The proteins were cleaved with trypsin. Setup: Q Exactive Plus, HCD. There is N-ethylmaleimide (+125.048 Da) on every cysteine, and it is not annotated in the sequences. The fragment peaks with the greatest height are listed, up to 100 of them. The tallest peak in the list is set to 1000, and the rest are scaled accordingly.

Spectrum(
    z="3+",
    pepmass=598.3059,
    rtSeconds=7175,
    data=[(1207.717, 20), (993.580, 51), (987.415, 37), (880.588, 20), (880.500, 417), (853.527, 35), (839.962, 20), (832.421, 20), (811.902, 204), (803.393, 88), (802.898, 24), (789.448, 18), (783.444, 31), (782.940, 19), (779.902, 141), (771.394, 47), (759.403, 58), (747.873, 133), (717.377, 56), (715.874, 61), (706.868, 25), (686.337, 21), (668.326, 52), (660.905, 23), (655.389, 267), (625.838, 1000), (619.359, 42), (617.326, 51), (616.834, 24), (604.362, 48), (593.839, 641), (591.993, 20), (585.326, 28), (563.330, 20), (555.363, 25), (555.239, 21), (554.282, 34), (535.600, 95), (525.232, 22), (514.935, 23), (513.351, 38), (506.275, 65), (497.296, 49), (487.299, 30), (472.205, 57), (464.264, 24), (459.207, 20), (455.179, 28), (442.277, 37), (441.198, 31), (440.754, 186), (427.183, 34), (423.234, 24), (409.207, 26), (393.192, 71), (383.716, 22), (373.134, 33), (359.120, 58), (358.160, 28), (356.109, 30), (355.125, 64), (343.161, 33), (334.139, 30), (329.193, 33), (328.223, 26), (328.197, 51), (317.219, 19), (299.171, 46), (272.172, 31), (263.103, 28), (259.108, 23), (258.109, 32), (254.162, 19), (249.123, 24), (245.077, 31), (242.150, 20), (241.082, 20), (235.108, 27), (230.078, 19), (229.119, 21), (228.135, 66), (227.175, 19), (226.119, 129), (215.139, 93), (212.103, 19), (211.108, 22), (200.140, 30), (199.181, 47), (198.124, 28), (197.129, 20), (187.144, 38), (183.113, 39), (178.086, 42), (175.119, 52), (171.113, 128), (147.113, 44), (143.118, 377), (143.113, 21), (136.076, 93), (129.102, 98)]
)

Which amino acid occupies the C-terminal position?
R, that is, arginine.

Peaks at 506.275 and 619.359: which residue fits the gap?
It works out to 113.084, which fits leucine or isoleucine (L/I) (residue mass 113.084).

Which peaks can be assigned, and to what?
  136.076 Y immonium
  143.118 a2
  171.113 b2
  175.119 y1
  299.171 b3
  329.193 y3-64
  355.125 int(QED-18)
  373.134 int(QED)
  393.192 y3
  442.277 y4-64
  506.275 y4
  525.232 b5-18
  555.363 y5-64
  593.839 y10-64(2+)
  616.834 y10-18(2+)
  617.326 y10-17(2+)
  619.359 y5
  625.838 y10(2+)
  715.874 y12-64(2+)
  747.873 y12(2+)
  779.902 y13-64(2+)
  802.898 y13-18(2+)
  803.393 y13-17(2+)
  811.902 y13(2+)

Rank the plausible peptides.
GLQEDPRYSQLLAM[Oxidation]R, probability 0.99
Another precursor seems to contribute: INDEITIIPQPASKPR (3+), giving b2 228.135, y2 272.172, b3 343.161, b4 472.205, y4 487.299, y6 655.389, b6 686.337, y7 783.444, y8 880.500, y9 993.580, y11 1207.717